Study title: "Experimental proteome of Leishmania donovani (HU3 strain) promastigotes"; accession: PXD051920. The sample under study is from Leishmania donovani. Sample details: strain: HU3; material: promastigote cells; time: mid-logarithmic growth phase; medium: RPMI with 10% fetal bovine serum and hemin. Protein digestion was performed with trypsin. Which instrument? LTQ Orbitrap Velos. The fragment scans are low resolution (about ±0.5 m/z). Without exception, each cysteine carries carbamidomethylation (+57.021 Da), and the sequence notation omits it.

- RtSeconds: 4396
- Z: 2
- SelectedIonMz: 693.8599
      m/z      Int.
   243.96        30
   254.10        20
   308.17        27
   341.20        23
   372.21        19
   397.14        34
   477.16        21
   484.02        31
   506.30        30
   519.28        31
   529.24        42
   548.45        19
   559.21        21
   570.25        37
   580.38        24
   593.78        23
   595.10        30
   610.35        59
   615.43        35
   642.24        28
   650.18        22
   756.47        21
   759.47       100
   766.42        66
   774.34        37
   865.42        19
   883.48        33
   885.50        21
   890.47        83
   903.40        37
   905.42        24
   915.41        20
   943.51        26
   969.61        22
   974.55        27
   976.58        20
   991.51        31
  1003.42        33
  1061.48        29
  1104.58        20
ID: DPLSAHYTINQK, probability 0.90
Formula: C61H95N17O20; Monoisotopic mass: 1385.6939 Da; Explained intensity: 20%; Bonds covered: 4 of 11; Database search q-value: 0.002
Fragment assignments:
766.42 y6+
903.40 y7+
974.55 y8+
1061.48 y9+
484.02 b5+
372.21 y3-NH3+
308.17 b3-H2O+
885.50 b8+ or y7-H2O+